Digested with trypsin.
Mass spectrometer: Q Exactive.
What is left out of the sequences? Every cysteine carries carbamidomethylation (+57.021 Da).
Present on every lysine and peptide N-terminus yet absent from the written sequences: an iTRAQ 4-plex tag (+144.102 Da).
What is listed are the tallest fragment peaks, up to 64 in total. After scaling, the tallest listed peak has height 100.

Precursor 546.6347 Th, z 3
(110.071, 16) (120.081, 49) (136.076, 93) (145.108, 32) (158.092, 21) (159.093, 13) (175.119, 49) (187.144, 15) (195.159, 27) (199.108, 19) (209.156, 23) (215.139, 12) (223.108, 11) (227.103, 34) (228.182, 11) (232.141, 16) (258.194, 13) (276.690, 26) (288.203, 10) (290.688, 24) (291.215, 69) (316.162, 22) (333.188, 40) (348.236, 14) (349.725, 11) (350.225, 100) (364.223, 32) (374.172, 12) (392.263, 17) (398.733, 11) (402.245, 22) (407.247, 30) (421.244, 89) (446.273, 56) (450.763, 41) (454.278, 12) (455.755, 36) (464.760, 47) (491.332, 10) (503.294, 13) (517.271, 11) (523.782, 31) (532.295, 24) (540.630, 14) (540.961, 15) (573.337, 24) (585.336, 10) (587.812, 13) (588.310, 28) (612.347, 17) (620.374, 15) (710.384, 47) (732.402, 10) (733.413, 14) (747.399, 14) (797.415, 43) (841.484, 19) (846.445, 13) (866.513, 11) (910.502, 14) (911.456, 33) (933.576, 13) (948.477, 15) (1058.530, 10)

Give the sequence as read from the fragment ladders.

The 3+ precursor at m/z 546.6347 corresponds to a neutral mass of 1636.882 Da.

y ions read from the C-terminal end; the starting point is water plus a proton (19.018):
y1 175.119: +156.101 = R
y2 232.141: +57.022 = G
y3 333.188: +101.047 = T
y4 446.273: +113.085 = L/I
y6 710.384: +264.111 = perhaps T + Y (order unknown)
y7 797.415: +87.031 = S
y8 911.456: +114.041 = N
y9 1058.530: +147.074 = F
Delta (MH+ - last y): 579.36 = perhaps K(+144.10) + Y, after taking off the terminal +144.10 (order unknown)

So far the sequence reads [579.36 Da]FNS[264.111 Da]LTGR, with masses in place of the unread parts. Leu and Ile weigh the same, so both are written L.

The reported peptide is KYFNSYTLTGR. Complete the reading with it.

579.36 Da is [iTRAQ4plex]-K[iTRAQ4plex]Y, whose residues add up to 579.362.
264.111 Da is YT, whose residues add up to 264.111.
The peptide's calculated mass is 1636.882 Da.

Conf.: secure
Fragment assignments: 120.081 (imm. F), 136.076 (imm. Y), 145.108 (cleaved tag), 158.092 (y1-NH3), 175.119 (y1), 187.144 (int. TL-CO), 209.156 (b1++), 215.139 (int. TL), 232.141 (y2), 290.688 (b2++), 316.162 (y3-NH3), 333.188 (y3), 364.223 (b3++), 421.244 (b4++), 446.273 (y4), 455.755 (b5-H2O++), 464.760 (b5++), 540.630 (precursor-H2O+++), 540.961 (precursor-NH3+++), 587.812 (b7-H2O++), 710.384 (y6), 797.415 (y7), 841.484 (b4), 910.502 (b5-H2O), 911.456 (y8), 1058.530 (y9)